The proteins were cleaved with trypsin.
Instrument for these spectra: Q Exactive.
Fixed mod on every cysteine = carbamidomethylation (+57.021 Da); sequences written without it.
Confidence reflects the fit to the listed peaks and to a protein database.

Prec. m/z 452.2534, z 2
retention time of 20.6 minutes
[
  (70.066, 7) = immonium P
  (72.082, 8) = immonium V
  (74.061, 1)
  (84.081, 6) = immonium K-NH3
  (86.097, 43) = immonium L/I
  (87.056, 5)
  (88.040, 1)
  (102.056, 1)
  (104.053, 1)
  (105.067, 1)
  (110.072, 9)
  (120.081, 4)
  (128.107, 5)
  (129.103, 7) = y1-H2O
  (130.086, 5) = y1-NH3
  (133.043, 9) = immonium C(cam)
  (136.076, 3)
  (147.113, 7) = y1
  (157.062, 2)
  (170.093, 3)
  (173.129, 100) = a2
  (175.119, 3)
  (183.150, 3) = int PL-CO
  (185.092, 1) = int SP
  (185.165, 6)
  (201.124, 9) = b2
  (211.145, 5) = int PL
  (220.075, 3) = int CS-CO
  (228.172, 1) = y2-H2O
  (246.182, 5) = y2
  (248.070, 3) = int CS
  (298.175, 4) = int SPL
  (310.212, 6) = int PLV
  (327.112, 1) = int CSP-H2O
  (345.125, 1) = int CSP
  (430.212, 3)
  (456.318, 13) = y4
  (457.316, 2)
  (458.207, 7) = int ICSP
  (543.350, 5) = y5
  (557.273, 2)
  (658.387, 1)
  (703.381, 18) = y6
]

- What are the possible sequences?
  SICSPLVK [almost certain, 99%]

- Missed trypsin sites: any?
  Count: 0.

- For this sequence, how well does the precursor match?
  The error is +3.0 ppm relative to the theoretical m/z of 452.2520.

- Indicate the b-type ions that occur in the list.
  b2.

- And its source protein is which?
  Myoferlin (Myof, Q69ZN7), residues 1217 to 1224.